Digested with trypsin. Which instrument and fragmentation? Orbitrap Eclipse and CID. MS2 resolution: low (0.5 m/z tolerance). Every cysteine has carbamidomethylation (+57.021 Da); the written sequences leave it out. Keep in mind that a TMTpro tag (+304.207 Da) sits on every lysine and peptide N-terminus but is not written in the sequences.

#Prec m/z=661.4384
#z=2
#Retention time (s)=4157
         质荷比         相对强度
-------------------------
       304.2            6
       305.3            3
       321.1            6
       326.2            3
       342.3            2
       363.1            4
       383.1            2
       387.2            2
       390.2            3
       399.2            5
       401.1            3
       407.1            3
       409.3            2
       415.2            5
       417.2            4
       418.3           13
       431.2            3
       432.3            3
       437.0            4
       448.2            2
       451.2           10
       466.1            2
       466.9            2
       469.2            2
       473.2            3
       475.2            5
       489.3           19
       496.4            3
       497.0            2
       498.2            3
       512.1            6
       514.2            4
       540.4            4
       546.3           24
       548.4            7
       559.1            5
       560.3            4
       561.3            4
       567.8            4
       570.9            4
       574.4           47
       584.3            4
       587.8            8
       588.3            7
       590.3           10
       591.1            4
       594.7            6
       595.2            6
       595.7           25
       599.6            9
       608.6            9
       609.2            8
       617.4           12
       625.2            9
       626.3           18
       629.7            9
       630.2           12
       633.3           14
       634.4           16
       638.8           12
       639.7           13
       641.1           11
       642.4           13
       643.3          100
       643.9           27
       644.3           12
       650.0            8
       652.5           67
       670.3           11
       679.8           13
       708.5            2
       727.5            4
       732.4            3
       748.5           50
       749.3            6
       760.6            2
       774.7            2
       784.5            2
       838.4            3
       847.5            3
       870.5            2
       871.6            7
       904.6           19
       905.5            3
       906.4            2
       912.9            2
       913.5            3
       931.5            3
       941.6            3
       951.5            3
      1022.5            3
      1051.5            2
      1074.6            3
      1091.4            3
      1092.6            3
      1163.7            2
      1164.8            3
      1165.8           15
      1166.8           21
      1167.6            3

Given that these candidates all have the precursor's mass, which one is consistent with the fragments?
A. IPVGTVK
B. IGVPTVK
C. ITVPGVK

IGVPTVK (B).

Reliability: fairly confident
Annotated peaks: y1 at 451.2, y4 at 748.5, y5 at 847.5, y6 at 904.6, b1 at 418.3, b2 at 475.2, b3 at 574.4, b6 at 871.6, y3-17 at 634.4, a1 at 390.2, a3 at 546.3, precursor-18^2 at 652.5, y4+i at 749.3, y6+i at 905.5